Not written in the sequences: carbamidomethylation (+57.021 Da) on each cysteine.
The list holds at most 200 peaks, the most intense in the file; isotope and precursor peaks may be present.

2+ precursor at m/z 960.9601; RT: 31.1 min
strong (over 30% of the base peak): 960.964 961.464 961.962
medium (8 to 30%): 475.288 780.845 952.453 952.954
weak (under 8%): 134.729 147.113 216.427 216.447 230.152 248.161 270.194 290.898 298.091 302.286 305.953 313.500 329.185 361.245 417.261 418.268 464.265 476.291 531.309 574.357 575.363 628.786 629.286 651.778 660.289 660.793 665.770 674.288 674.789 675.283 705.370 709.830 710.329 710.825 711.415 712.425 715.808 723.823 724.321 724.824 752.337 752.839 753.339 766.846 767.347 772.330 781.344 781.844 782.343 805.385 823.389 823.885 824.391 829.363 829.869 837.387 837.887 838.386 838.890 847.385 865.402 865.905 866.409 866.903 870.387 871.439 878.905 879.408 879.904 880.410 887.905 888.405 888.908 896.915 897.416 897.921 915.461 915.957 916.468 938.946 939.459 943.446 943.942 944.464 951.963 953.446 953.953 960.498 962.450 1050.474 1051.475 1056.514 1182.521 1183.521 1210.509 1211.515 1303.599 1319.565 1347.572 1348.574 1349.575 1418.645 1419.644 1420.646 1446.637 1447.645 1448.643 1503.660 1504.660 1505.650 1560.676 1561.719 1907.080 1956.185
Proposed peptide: RLFNSSCGQCHVGGITK
Certainty: 99%
PTMs: only the fixed ones; Monoisotopic mass: 1919.9094 Da; Precursor mass error: -2.0 ppm; Intensity explained: 86%; Cleavages seen: 14 of 16; Observed mass: 1919.906 Da; Order taken from the database: R1-L2, G8-Q9
Peak labels: precursor^2 M+1 961.464, precursor^2 960.964, precursor^2 M+2 961.962, precursor-NH3^2 952.453, y5 475.288, b14^2 780.845, precursor-NH3^2 M+1 952.954, b15^2 837.387, b14^2 M+1 781.344, b15^2 M+1 837.887, b11^2 674.288, b12 1446.637, precursor-H2O^2 951.963, y6 574.357, b16-H2O^2 M+1 879.408, b12^2 723.823, b11^2 M+1 674.789, b11 1347.572, b16-H2O^2 878.905, a12 1418.645, b16^2 887.905, b14^2 M+2 781.844, b12 M+1 1447.645, b15^2 M+2 838.386, y2 248.161, b10 1210.509, b16^2 M+1 888.405, b12^2 M+1 724.321, b9 1050.474, y5 M+1 476.291, y14^2 752.839, b16-H2O^2 M+2 879.904, b11 M+1 1348.574, y4 418.268, b13^2 752.337, b16^2 M+2 888.908, y7 711.415, a12 M+1 1419.644, y8 871.439, b10 M+1 1211.515, b12 M+2 1448.643, b13 1503.660, b11 M+2 1349.575, y2-H2O 230.152, b14-NH3^2 772.330, b7 865.402, b13 M+1 1504.660, b16-H2O^2 M+3 880.410, y6 M+1 575.363, a12 M+2 1420.646, b14^2 M+3 782.343, b9 M+1 1051.475, b4 531.309, b12^2 M+2 724.824, b6 705.370, y12 1303.599, int GGIT 329.185, y1 147.113, b3 417.261, b14 1560.676, y3 361.245, a10 1182.521, b11-NH3^2 665.770, b2 270.194, b15^2 M+3 838.890, a10 M+1 1183.521, y14^2 M+1 753.339, b7-H2O 847.385

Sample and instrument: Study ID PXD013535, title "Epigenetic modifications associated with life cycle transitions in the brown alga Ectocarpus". Organism: Ectocarpus siliculosus. Digestion of the proteins employed trypsin. MS/MS on Q Exactive HF-X, fragmentation by HCD.